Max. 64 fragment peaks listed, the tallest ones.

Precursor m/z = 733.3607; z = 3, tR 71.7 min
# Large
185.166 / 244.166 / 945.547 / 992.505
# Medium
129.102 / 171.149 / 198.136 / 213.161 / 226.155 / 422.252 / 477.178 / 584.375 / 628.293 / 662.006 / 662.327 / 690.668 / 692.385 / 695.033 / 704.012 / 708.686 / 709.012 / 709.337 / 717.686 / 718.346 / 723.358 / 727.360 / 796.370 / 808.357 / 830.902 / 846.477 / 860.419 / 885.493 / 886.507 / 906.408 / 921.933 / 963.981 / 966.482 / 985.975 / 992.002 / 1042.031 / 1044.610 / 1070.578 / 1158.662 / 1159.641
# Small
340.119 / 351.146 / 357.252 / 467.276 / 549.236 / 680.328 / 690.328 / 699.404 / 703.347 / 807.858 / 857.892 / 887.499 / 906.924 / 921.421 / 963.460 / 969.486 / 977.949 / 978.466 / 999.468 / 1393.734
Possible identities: no reliable match

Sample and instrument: The proteins underwent trypsin digestion. Fragmentation was carried out by HCD, with Orbitrap Fusion Lumos as the instrument.